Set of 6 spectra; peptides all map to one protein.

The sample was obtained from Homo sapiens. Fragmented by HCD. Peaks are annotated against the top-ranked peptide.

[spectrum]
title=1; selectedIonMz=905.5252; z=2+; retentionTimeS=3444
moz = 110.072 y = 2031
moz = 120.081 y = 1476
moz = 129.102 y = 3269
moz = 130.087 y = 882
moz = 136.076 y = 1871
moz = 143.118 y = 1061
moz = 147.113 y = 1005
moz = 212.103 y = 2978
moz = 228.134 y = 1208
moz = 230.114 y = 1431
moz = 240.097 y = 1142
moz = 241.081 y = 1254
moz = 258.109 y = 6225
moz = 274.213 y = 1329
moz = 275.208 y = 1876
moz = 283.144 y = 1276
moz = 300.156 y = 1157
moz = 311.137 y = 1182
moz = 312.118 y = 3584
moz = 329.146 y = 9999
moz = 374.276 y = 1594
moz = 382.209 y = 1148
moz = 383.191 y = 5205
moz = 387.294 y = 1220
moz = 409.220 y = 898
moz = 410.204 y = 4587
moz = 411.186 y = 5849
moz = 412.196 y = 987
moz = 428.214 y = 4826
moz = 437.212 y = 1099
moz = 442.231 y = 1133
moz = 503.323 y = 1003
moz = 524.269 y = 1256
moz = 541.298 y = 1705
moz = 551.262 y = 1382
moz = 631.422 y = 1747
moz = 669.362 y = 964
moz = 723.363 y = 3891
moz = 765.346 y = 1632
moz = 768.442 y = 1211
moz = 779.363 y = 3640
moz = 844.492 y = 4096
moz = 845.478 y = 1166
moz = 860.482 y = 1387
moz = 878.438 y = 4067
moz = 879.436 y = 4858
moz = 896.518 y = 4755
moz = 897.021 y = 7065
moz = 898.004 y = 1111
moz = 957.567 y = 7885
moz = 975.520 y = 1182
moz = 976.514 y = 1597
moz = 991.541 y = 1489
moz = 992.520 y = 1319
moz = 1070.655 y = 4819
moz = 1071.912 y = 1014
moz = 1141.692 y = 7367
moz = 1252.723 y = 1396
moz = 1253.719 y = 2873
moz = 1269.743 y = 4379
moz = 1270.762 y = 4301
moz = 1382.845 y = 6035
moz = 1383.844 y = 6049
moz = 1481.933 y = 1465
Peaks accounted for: 147.113 = y1 | 275.208 = y2 | 374.276 = y3 | 503.323 = y4 | 844.492 = y7 | 957.567 = y8 | 1070.655 = y9 | 1141.692 = y10 | 1269.743 = y11 | 1382.845 = y12 | 258.109 = b2 | 329.146 = b3 | 428.214 = b4 | 541.298 = b5 | 669.362 = b6 | 129.102 = y1-H2O | 130.087 = y1-NH3 | 1252.723 = y11-NH3 | 240.097 = b2-H2O | 241.081 = b2-NH3 | 311.137 = b3-H2O | 312.118 = b3-NH3 | 410.204 = b4-H2O | 411.186 = b4-NH3 | 524.269 = b5-NH3 | 723.363 = b7-NH3 | 230.114 = a2 | 896.518 = p-H2O 2+ | 897.021 = p-NH3 2+ | 228.134 = int LN | 300.156 = int EAV | 1383.844 = y12 isotope
Leading candidate: QEAVLQAILNNLEVKK (confidence 0.99)

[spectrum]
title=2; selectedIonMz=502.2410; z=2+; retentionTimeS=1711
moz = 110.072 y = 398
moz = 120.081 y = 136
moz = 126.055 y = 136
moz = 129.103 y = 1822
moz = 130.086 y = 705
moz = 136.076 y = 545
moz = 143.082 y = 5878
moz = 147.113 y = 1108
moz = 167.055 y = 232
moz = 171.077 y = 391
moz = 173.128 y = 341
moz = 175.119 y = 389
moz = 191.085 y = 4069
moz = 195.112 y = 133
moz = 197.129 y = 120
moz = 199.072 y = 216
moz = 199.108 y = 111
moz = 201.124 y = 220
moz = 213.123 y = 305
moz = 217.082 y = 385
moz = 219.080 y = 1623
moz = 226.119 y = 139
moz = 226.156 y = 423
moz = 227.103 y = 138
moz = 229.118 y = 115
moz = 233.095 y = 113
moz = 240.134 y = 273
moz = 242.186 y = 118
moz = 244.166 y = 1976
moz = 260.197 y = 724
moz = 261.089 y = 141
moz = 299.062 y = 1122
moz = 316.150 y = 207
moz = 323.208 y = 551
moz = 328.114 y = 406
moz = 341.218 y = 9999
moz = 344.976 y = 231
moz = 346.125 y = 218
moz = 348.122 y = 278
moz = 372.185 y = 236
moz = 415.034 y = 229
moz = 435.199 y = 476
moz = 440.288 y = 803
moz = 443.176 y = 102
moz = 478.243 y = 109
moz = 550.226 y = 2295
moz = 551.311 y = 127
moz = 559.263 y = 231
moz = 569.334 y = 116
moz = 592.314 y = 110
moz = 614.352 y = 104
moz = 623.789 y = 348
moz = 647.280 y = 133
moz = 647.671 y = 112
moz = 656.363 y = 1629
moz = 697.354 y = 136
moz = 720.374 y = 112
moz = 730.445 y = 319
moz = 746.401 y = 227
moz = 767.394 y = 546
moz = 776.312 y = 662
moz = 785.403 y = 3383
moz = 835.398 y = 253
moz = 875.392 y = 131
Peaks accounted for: 147.113 = y1 | 244.166 = y2 | 341.218 = y3 | 440.288 = y4 | 569.334 = y5 | 656.363 = y6 | 785.403 = y7 | 219.080 = b2 | 348.122 = b3 | 129.103 = y1-H2O | 130.086 = y1-NH3 | 226.156 = y2-H2O | 323.208 = y3-H2O | 767.394 = y7-H2O | 191.085 = a2 | 195.112 = int PP | 197.129 = int VP | 199.072 = int ES-H2O | 201.124 = int EV-CO | 217.082 = int ES | 229.118 = int EV | 233.095 = int ME-CO | 261.089 = int ME | 316.150 = int SEV | 328.114 = int ESE-H2O | 346.125 = int ESE
Leading candidate: SMESEVPPK (confidence 0.99)

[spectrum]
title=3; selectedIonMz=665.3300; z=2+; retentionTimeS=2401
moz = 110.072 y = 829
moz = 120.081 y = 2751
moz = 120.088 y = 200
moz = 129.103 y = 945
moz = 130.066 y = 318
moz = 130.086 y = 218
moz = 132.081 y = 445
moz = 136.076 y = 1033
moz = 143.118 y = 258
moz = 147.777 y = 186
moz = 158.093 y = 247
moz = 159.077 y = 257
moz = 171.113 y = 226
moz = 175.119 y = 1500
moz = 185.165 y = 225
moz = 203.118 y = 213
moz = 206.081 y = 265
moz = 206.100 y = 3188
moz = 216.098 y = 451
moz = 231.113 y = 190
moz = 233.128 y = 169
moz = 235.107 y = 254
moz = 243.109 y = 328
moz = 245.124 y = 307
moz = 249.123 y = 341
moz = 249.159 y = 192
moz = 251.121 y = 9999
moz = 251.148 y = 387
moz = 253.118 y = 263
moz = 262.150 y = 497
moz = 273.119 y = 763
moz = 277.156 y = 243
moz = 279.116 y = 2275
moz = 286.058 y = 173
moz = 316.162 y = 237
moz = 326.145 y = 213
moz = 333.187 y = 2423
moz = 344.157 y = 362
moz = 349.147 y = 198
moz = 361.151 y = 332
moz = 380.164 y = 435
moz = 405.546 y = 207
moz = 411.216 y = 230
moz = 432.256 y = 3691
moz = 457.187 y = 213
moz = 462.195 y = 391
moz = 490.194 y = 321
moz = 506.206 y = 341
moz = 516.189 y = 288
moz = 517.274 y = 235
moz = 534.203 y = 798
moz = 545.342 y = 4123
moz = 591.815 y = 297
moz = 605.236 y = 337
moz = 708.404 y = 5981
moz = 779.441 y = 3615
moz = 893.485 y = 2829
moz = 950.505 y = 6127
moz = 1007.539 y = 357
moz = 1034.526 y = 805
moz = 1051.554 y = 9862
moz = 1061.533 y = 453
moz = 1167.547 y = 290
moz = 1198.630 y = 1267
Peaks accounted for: 175.119 = y1 | 262.150 = y2 | 333.187 = y3 | 432.256 = y4 | 545.342 = y5 | 708.404 = y6 | 779.441 = y7 | 893.485 = y8 | 950.505 = y9 | 1051.554 = y10 | 1198.630 = y11 | 279.116 = b2 | 380.164 = b3 | 158.093 = y1-NH3 | 245.124 = y2-NH3 | 316.162 = y3-NH3 | 1034.526 = y10-NH3 | 517.274 = y10-H2O 2+ | 534.203 = b5-NH3 | 605.236 = b6-NH3 | 251.121 = a2 | 143.118 = int VA-CO | 159.077 = int TG | 171.113 = int VA | 231.113 = int FT-H2O | 235.107 = int AY | 243.109 = int GNA | 249.123 = int FT | 249.159 = int YI-CO | 273.119 = int TGN | 277.156 = int YI | 344.157 = int TGNA | 120.081 = immonium F | 136.076 = immonium Y
Leading candidate: MFTGNAYIVASR (confidence 0.90)

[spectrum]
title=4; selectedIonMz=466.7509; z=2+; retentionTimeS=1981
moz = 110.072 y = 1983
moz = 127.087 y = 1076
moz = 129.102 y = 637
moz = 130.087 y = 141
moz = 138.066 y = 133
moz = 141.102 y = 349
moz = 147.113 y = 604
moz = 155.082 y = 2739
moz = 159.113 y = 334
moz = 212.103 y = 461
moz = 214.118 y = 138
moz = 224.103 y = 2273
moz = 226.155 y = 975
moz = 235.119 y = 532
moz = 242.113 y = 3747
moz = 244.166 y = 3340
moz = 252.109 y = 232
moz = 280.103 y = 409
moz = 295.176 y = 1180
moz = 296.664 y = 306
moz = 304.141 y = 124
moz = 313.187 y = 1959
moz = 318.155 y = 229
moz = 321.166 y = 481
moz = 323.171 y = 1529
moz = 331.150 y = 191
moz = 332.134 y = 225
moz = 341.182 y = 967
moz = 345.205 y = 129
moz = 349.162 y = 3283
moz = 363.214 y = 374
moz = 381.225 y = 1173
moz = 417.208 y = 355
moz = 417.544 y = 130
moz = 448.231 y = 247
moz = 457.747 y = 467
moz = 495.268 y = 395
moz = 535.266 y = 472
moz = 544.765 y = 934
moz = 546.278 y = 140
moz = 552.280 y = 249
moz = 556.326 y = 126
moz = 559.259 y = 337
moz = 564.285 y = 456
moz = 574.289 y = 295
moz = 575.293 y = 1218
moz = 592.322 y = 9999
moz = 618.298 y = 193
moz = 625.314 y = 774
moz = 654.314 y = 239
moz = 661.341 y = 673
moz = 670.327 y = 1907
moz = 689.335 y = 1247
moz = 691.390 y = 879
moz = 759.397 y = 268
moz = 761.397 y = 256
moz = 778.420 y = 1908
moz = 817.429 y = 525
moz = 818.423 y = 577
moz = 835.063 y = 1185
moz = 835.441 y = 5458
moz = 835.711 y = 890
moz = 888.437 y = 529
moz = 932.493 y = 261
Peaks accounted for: 147.113 = y1 | 244.166 = y2 | 381.225 = y3 | 495.268 = y4 | 592.322 = y5 | 296.664 = y5 2+ | 691.390 = y6 | 778.420 = y7 | 835.441 = y8 | 155.082 = b2 | 242.113 = b3 | 341.182 = b4 | 552.280 = b6 | 689.335 = b7 | 129.102 = y1-H2O | 130.087 = y1-NH3 | 226.155 = y2-H2O | 363.214 = y3-H2O | 575.293 = y5-NH3 | 761.397 = y7-NH3 | 817.429 = y8-H2O | 818.423 = y8-NH3 | 224.103 = b3-H2O | 323.171 = b4-H2O | 127.087 = a2 | 214.118 = a3 | 313.187 = a4 | 661.341 = a7 | 457.747 = p-H2O 2+ | 932.493 = p | 212.103 = int PN | 235.119 = int HP | 252.109 = int NH | 349.162 = int PNH | 448.231 = int VPNH | 110.072 = immonium H
Leading candidate: PGSVPNHPK (confidence 0.99)

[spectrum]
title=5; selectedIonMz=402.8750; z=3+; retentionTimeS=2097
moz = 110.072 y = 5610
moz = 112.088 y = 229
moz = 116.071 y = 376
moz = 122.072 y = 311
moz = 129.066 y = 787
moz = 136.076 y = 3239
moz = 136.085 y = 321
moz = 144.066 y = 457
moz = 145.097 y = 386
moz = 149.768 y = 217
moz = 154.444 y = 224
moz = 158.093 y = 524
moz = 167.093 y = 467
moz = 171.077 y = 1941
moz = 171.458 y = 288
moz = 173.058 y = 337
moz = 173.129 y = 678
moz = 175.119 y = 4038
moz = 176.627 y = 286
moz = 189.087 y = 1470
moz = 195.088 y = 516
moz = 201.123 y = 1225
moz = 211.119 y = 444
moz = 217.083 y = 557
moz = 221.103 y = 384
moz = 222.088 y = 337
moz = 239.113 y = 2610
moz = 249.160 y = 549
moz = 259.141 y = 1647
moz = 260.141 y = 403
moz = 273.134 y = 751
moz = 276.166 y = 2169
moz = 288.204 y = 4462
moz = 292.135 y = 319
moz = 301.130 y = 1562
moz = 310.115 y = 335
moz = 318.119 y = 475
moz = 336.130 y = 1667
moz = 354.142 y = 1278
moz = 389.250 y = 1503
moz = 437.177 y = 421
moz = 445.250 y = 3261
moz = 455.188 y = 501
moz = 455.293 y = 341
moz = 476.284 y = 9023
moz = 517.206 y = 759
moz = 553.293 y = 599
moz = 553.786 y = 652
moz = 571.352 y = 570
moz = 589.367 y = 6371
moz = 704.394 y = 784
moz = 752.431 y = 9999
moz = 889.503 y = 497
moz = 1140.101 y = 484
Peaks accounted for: 175.119 = y1 | 276.166 = y2 | 389.250 = y3 | 476.284 = y4 | 589.367 = y5 | 752.431 = y6 | 889.503 = y7 | 445.250 = y7 2+ | 553.293 = y9 2+ | 217.083 = b2 | 455.188 = b4 | 158.093 = y1-NH3 | 259.141 = y2-NH3 | 571.352 = y5-H2O | 437.177 = b4-H2O | 189.087 = a2 | 173.129 = int LS-CO | 201.123 = int LS | 211.119 = int TH-CO | 221.103 = int TH-H2O | 239.113 = int TH | 273.134 = int HY-CO | 301.130 = int HY | 336.130 = int DTH-H2O | 354.142 = int DTH | 517.206 = int DTHY | 110.072 = immonium H | 112.088 = immonium R-NH3 | 136.076 = immonium Y
Leading candidate: TDTHYLSLTR (confidence 0.99)

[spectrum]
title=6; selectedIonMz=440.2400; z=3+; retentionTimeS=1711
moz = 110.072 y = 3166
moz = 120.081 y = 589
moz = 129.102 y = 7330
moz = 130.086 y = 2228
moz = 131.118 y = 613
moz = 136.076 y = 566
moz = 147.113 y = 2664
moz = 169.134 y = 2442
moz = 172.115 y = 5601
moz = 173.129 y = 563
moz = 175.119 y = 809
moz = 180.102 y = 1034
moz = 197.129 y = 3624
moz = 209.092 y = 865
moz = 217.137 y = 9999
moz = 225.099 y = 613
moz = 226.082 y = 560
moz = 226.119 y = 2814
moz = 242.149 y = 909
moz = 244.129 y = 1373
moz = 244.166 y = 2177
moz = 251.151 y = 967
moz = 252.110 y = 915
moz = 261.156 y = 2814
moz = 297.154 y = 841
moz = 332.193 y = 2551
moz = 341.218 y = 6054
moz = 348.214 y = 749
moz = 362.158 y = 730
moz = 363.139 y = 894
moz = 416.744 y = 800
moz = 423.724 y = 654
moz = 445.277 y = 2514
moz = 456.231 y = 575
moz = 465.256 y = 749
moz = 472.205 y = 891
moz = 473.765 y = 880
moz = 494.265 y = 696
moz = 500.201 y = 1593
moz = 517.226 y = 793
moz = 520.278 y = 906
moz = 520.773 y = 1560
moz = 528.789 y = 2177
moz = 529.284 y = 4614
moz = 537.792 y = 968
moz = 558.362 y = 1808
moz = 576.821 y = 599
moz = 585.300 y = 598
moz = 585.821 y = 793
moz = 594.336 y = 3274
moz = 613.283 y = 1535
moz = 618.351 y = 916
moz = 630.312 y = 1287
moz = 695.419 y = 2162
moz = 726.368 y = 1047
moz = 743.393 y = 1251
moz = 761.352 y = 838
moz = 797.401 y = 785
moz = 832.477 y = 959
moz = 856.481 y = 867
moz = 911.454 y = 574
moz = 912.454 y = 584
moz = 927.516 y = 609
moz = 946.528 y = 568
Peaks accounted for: 147.113 = y1 | 261.156 = y2 | 332.193 = y3 | 445.277 = y4 | 558.362 = y5 | 695.419 = y6 | 348.214 = y6 2+ | 832.477 = y7 | 416.744 = y7 2+ | 946.528 = y8 | 473.765 = y8 2+ | 537.792 = y9 2+ | 594.336 = y10 2+ | 761.352 = b6 | 494.265 = b8 2+ | 129.102 = y1-H2O | 130.086 = y1-NH3 | 244.129 = y2-NH3 | 465.256 = y8-NH3 2+ | 529.284 = y9-NH3 2+ | 585.821 = y10-NH3 2+ | 520.773 = b9-H2O 2+ | 217.137 = a2 | 242.149 = int LQ | 251.151 = int HL | 252.110 = int NH | 517.226 = int QNHH | 110.072 = immonium H
Leading candidate: MLQNHHLLANK (confidence 0.99)

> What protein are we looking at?
Beta-1,3-galactosyl-O-glycosyl-glycoprotein beta-1,6-N-acetylglucosaminyltransferase 3 (GCNT3, O95395).

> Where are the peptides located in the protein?
QEAVLQAILNNLEVKK (78-93), TDTHYLSLTR (99-108), SMESEVPPK (251-259), MFTGNAYIVASR (292-303), PGSVPNHPK (343-351), MLQNHHLLANK (401-411).

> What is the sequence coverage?
The protein has 438 residues and they cover 67 of them (15%).